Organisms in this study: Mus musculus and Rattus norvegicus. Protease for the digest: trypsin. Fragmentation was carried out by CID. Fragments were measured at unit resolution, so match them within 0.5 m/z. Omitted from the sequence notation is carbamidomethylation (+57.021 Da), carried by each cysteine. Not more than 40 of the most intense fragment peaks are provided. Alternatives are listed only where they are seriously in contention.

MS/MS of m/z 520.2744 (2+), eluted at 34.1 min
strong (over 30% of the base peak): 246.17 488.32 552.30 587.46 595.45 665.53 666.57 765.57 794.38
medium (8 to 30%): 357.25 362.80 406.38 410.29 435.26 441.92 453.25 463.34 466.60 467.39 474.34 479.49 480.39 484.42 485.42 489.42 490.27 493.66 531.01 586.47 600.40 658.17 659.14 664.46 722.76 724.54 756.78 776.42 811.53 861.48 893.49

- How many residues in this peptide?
  A total of 9 residues.

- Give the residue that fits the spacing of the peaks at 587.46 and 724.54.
  Peak-to-peak difference 137.08; matches histidine (H), residue mass 137.06.

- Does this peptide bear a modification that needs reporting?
  Reportable modification: yes; formylation on the N-terminus.

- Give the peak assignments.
  246.17 -> y2; 357.25 -> y3-H2O; 362.80 -> y6²⁺; 406.38 -> y7²⁺; 435.26 -> b4-H2O; 441.92 -> y8²⁺; 453.25 -> b4; 488.32 -> y4; 489.42 -> y4 13C; 552.30 -> b5; 587.46 -> y5; 724.54 -> y6; 776.42 -> b7-H2O; 794.38 -> b7; 811.53 -> y7; 893.49 -> b8

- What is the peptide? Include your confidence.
  [Formyl]-EASHVLEVK
ID confidence: strong

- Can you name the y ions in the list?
  y2, y4, y5, y6, y7 and y8.

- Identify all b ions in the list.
  b4, b5, b7 and b8.

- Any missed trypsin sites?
  Missed cleavages: none.

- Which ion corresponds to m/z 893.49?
  m/z 893.49 is b8: the first 8 residues (EASHVLEV), charge 1+.